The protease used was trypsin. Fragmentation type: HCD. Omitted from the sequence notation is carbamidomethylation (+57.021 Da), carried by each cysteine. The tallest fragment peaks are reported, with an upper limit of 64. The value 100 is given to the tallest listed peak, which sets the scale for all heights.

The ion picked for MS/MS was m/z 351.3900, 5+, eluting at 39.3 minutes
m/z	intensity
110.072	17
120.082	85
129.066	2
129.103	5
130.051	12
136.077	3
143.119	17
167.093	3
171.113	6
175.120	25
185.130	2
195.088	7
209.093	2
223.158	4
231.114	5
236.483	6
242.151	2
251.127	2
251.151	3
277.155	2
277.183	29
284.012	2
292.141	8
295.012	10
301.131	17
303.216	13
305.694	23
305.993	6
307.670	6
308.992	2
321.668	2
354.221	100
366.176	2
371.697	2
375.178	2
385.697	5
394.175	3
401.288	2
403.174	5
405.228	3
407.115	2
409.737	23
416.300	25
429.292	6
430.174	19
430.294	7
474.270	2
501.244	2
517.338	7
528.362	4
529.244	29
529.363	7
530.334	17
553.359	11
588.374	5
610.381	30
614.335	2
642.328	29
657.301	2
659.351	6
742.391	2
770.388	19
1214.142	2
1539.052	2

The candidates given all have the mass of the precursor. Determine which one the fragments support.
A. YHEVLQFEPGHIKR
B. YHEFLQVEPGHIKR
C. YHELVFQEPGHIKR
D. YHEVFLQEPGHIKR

It is A, YHEVLQFEPGHIKR.

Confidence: 0.99
Interpreted peaks: 354.221 (y6^2), 120.082 (F immonium), 610.381 (y5), 277.183 (y4^2), 529.244 (b4), 642.328 (b5), 416.300 (y3), 175.120 (y1), 305.694 (y5^2), 409.737 (y7-18^2), 430.174 (b3), 770.388 (b6), 301.131 (b2), 110.072 (H immonium), 303.216 (y2), 553.359 (y4), 292.141 (internal-PGH), 195.088 (internal-GH), 236.483 (y6^3), 385.697 (b6^2), 223.158 (internal-HI-28), 167.093 (internal-GH-28), 405.228 (internal-PGHI), 136.077 (Y immonium), 251.151 (internal-HI), 242.151 (internal-LQ), 742.391 (a6), 321.668 (b5^2), 614.335 (a5), 366.176 (internal-HEV)